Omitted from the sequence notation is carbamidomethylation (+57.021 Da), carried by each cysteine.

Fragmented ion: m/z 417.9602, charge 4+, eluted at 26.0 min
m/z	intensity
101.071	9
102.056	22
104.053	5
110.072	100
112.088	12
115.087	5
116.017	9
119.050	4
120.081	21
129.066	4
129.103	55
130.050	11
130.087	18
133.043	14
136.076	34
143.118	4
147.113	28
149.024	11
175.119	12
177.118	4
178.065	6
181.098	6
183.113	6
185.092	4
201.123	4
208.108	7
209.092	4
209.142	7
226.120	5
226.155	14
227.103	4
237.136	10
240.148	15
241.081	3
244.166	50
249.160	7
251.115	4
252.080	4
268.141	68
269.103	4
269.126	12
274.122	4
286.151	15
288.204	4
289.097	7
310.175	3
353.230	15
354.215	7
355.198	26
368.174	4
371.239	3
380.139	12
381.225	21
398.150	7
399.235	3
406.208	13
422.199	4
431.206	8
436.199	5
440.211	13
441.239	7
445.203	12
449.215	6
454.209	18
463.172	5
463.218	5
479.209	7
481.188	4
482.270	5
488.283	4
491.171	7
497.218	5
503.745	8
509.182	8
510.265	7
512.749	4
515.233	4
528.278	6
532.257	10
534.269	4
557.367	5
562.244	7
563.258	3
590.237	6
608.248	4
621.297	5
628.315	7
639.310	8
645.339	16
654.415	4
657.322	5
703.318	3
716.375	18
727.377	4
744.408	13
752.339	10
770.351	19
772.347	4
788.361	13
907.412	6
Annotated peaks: 147.113 is y1 | 244.166 is y2 | 532.257 is y4 | 645.339 is y5 | 744.408 is y6 | 441.239 is y7(2+) | 286.151 is b2 | 399.235 is b3 | 528.278 is b4 | 657.322 is b5 | 788.361 is b6 | 463.218 is b7(2+) | 512.749 is b8(2+) | 129.103 is y1-H2O | 130.087 is y1-NH3 | 226.155 is y2-H2O | 354.215 is y3-H2O | 355.198 is y3-NH3 | 515.233 is y4-NH3 | 628.315 is y5-NH3 | 727.377 is y6-NH3 | 268.141 is b2-H2O | 269.126 is b2-NH3 | 381.225 is b3-H2O | 510.265 is b4-H2O | 639.310 is b5-H2O | 770.351 is b6-H2O | 907.412 is b7-H2O | 454.209 is b7-H2O(2+) | 503.745 is b8-H2O(2+) | 102.056 is a1 | 371.239 is a3 | 209.142 is HV-CO internal | 226.120 is QP internal | 237.136 is HV internal | 274.122 is LC internal | 289.097 is CQ internal | 368.174 is MHV internal | 380.139 is EMH-H2O internal | 398.150 is EMH internal | 497.218 is EMHV internal | 101.071 is imm Q | 104.053 is imm M | 110.072 is imm H | 112.088 is imm R-NH3 | 133.043 is imm C(cam)
What it could be: {"ERLEEMHVLCQPK": 0.99}
Modified residues: only the fixed ones
Molecular formula: C70H117N21O22S2
Calculated monoisotopic mass: 1667.8123 Da
Error: -0.4 ppm
Protein match: EGF domain-specific O-linked N-acetylglucosamine transferase (EOGT, Q5NDL2)

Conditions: The sample under study is from Homo sapiens. Digestion of the proteins employed trypsin. Fragmented using HCD.